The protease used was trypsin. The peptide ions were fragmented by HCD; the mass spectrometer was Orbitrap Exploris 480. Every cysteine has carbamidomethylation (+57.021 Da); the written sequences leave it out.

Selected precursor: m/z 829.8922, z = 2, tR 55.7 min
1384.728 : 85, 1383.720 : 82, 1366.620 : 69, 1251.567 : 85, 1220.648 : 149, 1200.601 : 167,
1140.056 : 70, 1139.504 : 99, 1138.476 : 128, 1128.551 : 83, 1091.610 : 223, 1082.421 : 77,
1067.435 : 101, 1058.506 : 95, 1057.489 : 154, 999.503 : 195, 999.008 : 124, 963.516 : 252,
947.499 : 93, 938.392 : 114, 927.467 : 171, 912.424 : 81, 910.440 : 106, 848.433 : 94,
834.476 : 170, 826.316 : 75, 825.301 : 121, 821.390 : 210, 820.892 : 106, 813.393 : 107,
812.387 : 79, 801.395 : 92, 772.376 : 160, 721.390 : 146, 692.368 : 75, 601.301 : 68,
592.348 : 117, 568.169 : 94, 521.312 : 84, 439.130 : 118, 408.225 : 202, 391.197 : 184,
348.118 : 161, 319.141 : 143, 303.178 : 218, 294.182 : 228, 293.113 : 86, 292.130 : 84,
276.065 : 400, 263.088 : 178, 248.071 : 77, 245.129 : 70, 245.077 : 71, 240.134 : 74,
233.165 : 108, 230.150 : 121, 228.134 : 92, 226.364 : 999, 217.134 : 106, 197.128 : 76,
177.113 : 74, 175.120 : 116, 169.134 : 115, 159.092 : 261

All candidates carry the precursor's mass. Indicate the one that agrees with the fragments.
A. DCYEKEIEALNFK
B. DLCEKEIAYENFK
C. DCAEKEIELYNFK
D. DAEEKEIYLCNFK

Option A. A count of matched b and y ions gives 20 for A, 4 for B, 7 for C and 4 for D.

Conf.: 0.99
Peak labels: 228.134 [internal LN], 248.071 [a2], 276.065 [b2], 293.113 [internal YE], 294.182 [y2], 391.197 [y3-NH3], 408.225 [y3], 439.130 [b3], 521.312 [y4], 568.169 [b4], 592.348 [y5], 692.368 [y11 2+], 721.390 [y6], 772.376 [y12 2+], 820.892 [prec-H2O 2+], 821.390 [prec-NH3 2+], 825.301 [b6], 834.476 [y7], 938.392 [b7], 963.516 [y8], 1067.435 [b8], 1091.610 [y9], 1138.476 [b9], 1220.648 [y10], 1251.567 [b10], 1383.720 [y11], 1384.728 [y11 iso1]